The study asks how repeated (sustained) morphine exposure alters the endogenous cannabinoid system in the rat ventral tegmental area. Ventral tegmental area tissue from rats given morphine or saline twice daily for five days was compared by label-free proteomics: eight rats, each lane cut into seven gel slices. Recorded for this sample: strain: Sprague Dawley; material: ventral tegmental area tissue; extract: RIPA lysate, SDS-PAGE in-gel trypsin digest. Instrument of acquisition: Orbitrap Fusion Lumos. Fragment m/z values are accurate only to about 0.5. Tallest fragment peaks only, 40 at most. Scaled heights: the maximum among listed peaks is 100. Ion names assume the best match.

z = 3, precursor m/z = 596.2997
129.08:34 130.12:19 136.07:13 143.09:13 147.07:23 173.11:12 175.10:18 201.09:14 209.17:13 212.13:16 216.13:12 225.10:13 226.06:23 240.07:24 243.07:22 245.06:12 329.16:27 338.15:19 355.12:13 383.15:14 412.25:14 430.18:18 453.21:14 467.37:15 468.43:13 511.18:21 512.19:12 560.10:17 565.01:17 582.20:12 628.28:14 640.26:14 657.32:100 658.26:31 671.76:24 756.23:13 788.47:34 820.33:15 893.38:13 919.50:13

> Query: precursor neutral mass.
The calculation (m/z − 1.00728) × 3 returns 1785.877 Da.

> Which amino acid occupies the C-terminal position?
Residue: lysine (K).

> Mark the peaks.
y1+ at 147.07; y6+ at 560.10; y7+ at 657.32; y7++ at 329.16; y8+ at 756.23; y9+ at 893.38; b3+ at 338.15; b13++ at 671.76; y1-H2O+ at 129.08; y7-NH3+ at 640.26; y16-H3PO4++ at 788.47; b3-H3PO4+ at 240.07; b6-H3PO4+ at 582.20; b9-H3PO4++ at 467.37; a2+ at 143.09; y7+ isotope at 658.26

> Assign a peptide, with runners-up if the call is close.
#1 IGS[Phospho]LDNITHVPGGGNKK, probability 0.98

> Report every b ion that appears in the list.
b3 and b13.